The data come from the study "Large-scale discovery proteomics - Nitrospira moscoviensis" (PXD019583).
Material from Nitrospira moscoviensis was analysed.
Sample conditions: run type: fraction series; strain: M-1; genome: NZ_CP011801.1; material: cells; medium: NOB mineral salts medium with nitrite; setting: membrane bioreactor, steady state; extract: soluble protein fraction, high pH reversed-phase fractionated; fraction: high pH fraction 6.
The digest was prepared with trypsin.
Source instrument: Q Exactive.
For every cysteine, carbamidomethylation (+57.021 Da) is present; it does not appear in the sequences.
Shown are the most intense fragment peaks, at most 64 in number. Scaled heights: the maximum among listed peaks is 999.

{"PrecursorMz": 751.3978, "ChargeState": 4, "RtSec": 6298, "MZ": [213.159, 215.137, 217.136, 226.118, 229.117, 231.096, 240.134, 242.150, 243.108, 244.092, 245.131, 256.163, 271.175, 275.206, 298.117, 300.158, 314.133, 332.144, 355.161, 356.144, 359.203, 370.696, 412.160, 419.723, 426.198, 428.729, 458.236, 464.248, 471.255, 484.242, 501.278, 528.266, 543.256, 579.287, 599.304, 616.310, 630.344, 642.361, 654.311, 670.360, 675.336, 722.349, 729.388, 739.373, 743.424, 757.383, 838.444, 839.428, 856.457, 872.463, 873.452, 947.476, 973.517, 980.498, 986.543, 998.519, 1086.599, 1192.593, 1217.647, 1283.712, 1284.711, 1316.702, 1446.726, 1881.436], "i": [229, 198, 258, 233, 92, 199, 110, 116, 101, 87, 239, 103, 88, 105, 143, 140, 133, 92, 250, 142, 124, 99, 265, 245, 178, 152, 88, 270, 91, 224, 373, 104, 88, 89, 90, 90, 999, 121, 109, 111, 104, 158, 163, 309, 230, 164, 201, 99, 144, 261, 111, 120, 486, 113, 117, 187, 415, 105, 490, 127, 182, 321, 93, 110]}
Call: TALQNAASVAALMLTTEVMITEIPEEKK
P(correct): 0.90
Not ruled out: none in contention
Theoretical neutral mass: 3001.5716 Da
Precursor error: -3.1 ppm
Bonds covered: 13 of 27
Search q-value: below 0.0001
Protein: Chaperonin GroEL (groEL, A0A0K2G9S5)
Protein positions: 501-528
Protein's organism: Nitrospira moscoviensis
Neutral mass: 3001.562 Da
Ion assignments:
- 275.21: y2
- 630.34: y5
- 743.42: y6
- 872.46: y7
- 973.52: y8
- 1086.60: y9
- 1217.65: y10
- 1316.70: y11
- 599.30: b6
- 670.36: b7
- 757.38: b8
- 856.46: b9
- 998.52: b11
- 739.37: b8-H2O
- 838.44: b9-H2O
- 839.43: b9-NH3
- 980.50: b11-H2O
- 729.39: a8
- 215.14: LT internal
- 217.14: LM-CO internal
- 229.12: EV internal
- 231.10: TE internal
- 242.15: LQ internal
- 243.11: QN internal
- 245.13: LM internal
- 256.16: AAL internal
- 314.13: TTE-H2O internal
- 332.14: TTE internal
- 356.14: PEE internal
- 484.24: PEEK internal